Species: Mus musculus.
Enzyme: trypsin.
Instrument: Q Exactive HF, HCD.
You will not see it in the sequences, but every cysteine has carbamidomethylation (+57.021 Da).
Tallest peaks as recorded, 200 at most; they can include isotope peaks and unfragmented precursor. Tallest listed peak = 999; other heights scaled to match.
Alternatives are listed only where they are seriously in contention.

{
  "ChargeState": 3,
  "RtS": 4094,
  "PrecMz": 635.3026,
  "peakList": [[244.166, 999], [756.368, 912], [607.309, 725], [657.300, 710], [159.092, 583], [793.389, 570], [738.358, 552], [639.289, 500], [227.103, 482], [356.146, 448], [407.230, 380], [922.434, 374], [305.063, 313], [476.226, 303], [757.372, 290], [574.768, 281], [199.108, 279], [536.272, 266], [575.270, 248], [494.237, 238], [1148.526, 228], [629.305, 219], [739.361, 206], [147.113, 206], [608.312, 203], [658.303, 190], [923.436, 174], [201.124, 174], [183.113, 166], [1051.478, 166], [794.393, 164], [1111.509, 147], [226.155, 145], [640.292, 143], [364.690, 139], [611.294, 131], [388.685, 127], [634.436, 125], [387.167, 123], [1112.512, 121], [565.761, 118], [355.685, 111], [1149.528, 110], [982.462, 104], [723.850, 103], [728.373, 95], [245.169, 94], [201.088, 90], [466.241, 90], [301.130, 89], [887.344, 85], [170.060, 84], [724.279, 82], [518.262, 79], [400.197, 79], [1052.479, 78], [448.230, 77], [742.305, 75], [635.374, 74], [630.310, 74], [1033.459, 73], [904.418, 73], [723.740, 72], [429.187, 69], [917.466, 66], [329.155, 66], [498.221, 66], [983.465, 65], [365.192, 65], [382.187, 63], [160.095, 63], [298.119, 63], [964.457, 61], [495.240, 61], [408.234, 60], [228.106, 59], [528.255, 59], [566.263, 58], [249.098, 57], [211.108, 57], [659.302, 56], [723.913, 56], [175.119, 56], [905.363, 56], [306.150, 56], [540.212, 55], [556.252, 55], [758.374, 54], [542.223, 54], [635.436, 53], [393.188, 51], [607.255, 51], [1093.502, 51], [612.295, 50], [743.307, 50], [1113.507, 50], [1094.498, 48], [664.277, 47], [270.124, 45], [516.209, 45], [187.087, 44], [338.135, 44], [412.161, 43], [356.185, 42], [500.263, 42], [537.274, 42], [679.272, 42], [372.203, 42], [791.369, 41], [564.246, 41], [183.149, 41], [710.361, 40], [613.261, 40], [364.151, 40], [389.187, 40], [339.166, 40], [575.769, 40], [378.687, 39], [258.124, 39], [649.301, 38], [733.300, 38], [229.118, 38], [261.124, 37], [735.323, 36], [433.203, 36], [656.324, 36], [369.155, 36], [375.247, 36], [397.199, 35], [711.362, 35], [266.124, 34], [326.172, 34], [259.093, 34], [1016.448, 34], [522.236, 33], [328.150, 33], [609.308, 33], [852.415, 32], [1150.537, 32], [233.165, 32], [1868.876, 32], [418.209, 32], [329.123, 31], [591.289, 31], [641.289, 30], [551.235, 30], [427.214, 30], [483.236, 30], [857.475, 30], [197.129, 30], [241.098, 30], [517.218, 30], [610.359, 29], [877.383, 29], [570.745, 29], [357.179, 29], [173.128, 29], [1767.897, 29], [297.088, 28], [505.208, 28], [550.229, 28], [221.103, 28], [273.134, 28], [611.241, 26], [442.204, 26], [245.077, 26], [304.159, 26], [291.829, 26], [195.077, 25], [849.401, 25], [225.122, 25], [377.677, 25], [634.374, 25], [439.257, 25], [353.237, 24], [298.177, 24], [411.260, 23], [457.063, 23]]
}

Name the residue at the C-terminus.
Residue: lysine (K).

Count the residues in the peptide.
It contains 15 residues.

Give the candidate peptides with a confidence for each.
* EVQHYVPEEWAEYPK - 99%

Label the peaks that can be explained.
y1: 147.113
imm. W: 159.092
imm. W isotope: 160.095
int VP: 197.129
int PE-CO: 199.108
int AE: 201.088
a2: 201.124
b2-H2O: 211.108
y2-H2O: 226.155
int PE: 227.103
int PE isotope: 228.106
b2: 229.118
y2: 244.166
y2 isotope: 245.169
int WA: 258.124
int EE: 259.093
int YP: 261.124
int QH: 266.124
int HY-CO: 273.134
int HY: 301.130
y5 2+: 304.159
int VPE: 326.172
b5 2+: 329.155
int PEE-H2O: 338.135
b3-H2O: 339.166
int PEE: 356.146
b3: 357.179
int AEY: 364.151
int VQH: 365.192
int EWA-H2O: 369.155
b6 2+: 378.687
int EWA: 387.167
y6-NH3 2+: 388.685
y6-NH3 2+ isotope: 389.187
y6 2+: 397.199
int HYV: 400.197
y3: 407.230
y3 isotope: 408.234
b7-H2O 2+: 418.209
b7 2+: 427.214
int QHY: 429.187
a4: 466.241
b4-H2O: 476.226
b4: 494.237
b4 isotope: 495.240
int EEWA: 516.209
y4-H2O: 518.262
int VQHY: 528.255
y4: 536.272
y4 isotope: 537.274
int PEEW: 542.223
int WAEY: 550.229
b9 2+: 556.252
y9-H2O 2+: 565.761
y9-H2O 2+ isotope: 566.263
y9 2+: 574.768
y9 2+ isotope: 575.270
y9 2+ 2nd isotope: 575.769
y5: 607.309
y5 isotope: 608.312
int PEEWA: 613.261
a5: 629.305
a5 isotope: 630.310
b5-H2O: 639.289
b5-H2O isotope: 640.292
b10 2+: 649.301
b5: 657.300
b5 isotope: 658.303
b5 2nd isotope: 659.302
a6: 728.373
b6-H2O: 738.358
b6-H2O isotope: 739.361
int PEEWAE: 742.305
int PEEWAE isotope: 743.307
b6: 756.368
b6 isotope: 757.372
b6 2nd isotope: 758.374
y6: 793.389
y6 isotope: 794.393
y7-H2O: 904.418
y7: 922.434
y7 isotope: 923.436
b8-H2O: 964.457
b8: 982.462
b8 isotope: 983.465
y8-H2O: 1033.459
y8: 1051.478
y8 isotope: 1052.479
b9-H2O: 1093.502
b9-H2O isotope: 1094.498
b9: 1111.509
b9 isotope: 1112.512
b9 2nd isotope: 1113.507
y9: 1148.526
y9 isotope: 1149.528
y9 2nd isotope: 1150.537

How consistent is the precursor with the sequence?
Calculated m/z 635.3002 implies an error of +3.7 ppm.

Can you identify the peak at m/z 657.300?
At m/z 657.300 the ion is b5, which denotes the first 5 residues (EVQHY), charge 1+.

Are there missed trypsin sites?
Zero.

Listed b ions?
b2, b3, b4, b5, b6, b7, b8, b9 and b10.